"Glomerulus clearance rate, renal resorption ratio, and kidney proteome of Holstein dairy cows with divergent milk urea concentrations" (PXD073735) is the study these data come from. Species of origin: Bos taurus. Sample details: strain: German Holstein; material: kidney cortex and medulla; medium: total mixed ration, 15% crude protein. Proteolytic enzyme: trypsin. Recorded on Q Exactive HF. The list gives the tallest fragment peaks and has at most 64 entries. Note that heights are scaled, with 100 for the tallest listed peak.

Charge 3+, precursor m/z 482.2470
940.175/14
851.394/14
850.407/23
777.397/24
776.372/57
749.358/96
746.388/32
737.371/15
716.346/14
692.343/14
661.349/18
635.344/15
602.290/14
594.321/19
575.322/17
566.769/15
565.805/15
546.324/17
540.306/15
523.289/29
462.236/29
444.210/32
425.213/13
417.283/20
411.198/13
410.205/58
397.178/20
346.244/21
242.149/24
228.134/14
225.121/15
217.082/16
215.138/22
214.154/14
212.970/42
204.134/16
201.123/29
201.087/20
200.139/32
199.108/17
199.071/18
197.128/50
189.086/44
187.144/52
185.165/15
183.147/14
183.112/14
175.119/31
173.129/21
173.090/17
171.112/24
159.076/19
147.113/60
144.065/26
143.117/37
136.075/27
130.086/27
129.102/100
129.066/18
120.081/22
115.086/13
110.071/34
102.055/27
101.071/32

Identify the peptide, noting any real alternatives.
QLADLQDDEAKAK
Conf.: 0.99

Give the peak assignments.
m/z 147.113: y1
m/z 346.244: y3
m/z 417.283: y4
m/z 546.324: y5
m/z 661.349: y6
m/z 776.372: y7
m/z 566.769: y10^2
m/z 602.290: y11^2
m/z 242.149: b2
m/z 129.102: y1-H2O
m/z 130.086: y1-NH3
m/z 200.139: y2-H2O
m/z 201.123: y2-NH3
m/z 444.210: y8-NH3^2
m/z 225.121: b2-NH3
m/z 410.205: b4-H2O
m/z 523.289: b5-H2O
m/z 101.071: a1
m/z 214.154: a2
m/z 102.055: Imm-E